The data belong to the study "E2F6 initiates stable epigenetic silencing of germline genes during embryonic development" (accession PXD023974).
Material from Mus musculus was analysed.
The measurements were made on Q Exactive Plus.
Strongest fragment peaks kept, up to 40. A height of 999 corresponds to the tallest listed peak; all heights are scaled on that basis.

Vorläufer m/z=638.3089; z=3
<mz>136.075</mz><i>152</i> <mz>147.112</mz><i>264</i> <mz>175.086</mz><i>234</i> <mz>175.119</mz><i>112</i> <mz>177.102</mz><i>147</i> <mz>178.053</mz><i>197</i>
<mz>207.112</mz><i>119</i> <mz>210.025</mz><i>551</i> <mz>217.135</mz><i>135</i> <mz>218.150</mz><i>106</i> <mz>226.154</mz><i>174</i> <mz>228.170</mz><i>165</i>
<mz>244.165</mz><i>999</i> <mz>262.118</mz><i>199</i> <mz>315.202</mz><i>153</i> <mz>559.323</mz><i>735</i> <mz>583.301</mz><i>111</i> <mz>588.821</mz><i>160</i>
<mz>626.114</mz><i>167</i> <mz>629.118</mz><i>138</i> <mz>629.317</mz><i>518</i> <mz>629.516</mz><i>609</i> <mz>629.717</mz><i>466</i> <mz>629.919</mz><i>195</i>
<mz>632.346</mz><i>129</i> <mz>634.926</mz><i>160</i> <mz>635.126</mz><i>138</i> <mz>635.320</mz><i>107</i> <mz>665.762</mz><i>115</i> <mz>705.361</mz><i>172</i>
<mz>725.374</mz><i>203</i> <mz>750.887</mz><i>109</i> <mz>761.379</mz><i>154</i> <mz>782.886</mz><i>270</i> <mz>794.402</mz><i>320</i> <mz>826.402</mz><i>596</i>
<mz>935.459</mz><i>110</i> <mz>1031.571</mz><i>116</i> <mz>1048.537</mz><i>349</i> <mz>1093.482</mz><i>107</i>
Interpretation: GGFSDADVKM[Oxidation]KSDPFAPK
Conf.: secure, 99%
Chemical formula: C84H129N21O28S
Calculated monoisotopic mass: 1911.9037 Da
Matched intensity: 43%
Order not shown by the fragments: G1-F3, A6-D7, V8-K11, S12-D13, P14-F15
Fragment ions: 147.112 is y1; 226.154 is y2-H2O; 244.165 is y2; 262.118 is b3; 315.202 is y3; 559.323 is y5; 632.346 is y11++; 725.374 is y13++; 750.887 is y14-CH4SO++; 761.379 is y7; 782.886 is y14++; 794.402 is y15-CH4SO++; 826.402 is y15++